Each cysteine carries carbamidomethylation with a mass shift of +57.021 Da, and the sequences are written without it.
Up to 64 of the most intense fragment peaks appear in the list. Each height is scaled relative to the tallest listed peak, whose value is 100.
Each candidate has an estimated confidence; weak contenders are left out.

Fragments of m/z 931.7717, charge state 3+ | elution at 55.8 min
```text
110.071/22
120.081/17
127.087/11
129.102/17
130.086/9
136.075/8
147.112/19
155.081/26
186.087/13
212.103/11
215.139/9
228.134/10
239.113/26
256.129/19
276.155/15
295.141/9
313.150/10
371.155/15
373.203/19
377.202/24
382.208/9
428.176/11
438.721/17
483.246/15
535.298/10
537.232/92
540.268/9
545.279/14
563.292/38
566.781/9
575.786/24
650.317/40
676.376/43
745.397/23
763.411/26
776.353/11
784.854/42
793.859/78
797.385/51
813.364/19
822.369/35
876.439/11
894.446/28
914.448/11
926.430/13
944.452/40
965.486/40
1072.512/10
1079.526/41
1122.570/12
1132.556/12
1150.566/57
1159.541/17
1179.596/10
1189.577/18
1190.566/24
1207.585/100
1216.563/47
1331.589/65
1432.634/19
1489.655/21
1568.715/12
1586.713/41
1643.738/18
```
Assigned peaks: 110.071 imm H, 120.081 imm F, 127.087 internal-GP-CO, 129.102 y1-H2O, 130.086 y1-NH3, 147.112 y1, 155.081 internal-GP, 186.087 internal-AN, 212.103 internal-GPG, 239.113 b2, 256.129 internal-TGP, 276.155 y2, 313.150 internal-TGPG, 371.155 internal-PGTN[+0.9840], 373.203 b8-H2O++, 377.202 y3, 382.208 b8++, 428.176 internal-PGTN[+0.9840]G, 438.721 b9-H2O++, 483.246 b10++, 535.298 a6, 537.232 y4, 540.268 b11++, 545.279 b6-H2O, 563.292 b6, 566.781 b12-H2O++, 575.786 b12++, 650.317 y5, 676.376 b7, 745.397 b8-H2O, 763.411 b8, 784.854 y14-H2O++, 793.859 y14++, 797.385 y6, 813.364 y15-H2O++, 822.369 y15++, 876.439 b9-H2O, 894.446 b9, 944.452 y7, 965.486 b10, 1072.512 y8, 1079.526 b11, 1122.570 a12, 1132.556 b12-H2O, 1150.566 b12, 1159.541 y9, 1179.596 a13, 1189.577 b13-H2O, 1190.566 b13-NH3, 1207.585 b13, 1216.563 y10, 1331.589 y11, 1432.634 y12, 1489.655 y13, 1568.715 y14-H2O, 1586.713 y14, 1643.738 y15
Best candidate: HTGPGILSMANAGPGTN[+0.9840]GSQFFICTEK [99%]
Modified residues: deamidation on N17
Molecular formula: C120H185N33O40S2
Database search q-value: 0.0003
Species: Glycine max
Measured neutral mass: 2792.293 Da

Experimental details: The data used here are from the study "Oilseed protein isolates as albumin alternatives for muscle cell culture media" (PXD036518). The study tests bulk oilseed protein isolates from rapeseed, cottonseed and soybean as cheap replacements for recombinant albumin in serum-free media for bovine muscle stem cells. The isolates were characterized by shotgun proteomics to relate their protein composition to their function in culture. Sample conditions: organism: Glycine max; material: soybean protein isolate; extract: alkaline extraction, acid precipitation, soluble at pH 7.2, ultrafiltration 3 kDa. Peptides were produced with trypsin as the protease. Measured on Orbitrap Exploris 480 (HCD).